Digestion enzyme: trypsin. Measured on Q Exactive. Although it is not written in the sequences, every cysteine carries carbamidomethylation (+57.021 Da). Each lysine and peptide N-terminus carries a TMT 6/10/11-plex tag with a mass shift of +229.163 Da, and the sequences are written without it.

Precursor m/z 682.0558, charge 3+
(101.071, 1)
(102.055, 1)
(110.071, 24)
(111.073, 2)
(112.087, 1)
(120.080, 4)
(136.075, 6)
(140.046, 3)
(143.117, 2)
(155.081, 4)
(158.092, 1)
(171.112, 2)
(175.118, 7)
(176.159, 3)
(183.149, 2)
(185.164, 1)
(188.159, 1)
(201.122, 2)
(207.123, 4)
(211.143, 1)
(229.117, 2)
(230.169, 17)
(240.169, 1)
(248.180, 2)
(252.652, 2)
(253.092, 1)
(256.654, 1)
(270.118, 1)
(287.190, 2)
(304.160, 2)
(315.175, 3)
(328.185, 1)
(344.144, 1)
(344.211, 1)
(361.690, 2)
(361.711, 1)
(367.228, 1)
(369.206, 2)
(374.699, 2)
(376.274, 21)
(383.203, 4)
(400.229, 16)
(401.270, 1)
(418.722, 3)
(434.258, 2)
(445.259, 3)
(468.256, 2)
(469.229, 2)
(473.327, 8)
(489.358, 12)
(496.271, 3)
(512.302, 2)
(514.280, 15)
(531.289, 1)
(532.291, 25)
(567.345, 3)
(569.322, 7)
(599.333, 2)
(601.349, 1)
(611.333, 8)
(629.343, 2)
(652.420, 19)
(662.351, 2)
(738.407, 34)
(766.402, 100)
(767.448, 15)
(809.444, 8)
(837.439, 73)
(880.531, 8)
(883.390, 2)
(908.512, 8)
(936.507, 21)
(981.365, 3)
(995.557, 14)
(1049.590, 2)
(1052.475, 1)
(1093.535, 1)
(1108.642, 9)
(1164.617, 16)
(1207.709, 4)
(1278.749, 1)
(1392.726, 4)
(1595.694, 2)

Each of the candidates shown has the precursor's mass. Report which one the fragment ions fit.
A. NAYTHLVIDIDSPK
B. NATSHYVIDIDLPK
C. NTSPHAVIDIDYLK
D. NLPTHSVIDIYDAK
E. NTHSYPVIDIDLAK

C
The b and y ions that match come to 3 for A, 3 for B, 19 for C, 2 for D and 3 for E.

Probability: 99%
Ion assignments: 110.071 = imm H, 136.075 = imm Y, 143.117 = AV-CO internal, 171.112 = AV internal, 201.122 = ID-CO internal, 229.117 = ID internal, 230.169 = whole tag, 328.185 = VID internal, 344.144 = DID internal, 344.211 = b1, 374.699 = b5-H2O 2+, 376.274 = y1, 445.259 = b2, 489.358 = y2, 514.280 = b3-H2O, 532.291 = b3, 601.349 = a4, 611.333 = b4-H2O, 629.343 = b4, 652.420 = y3, 738.407 = a5, 766.402 = b5, 767.448 = y4, 809.444 = a6, 837.439 = b6, 880.531 = y5, 908.512 = a7, 936.507 = b7, 995.557 = y6, 1049.590 = b8, 1108.642 = y7, 1164.617 = b9, 1207.709 = y8, 1278.749 = y9, 1392.726 = b11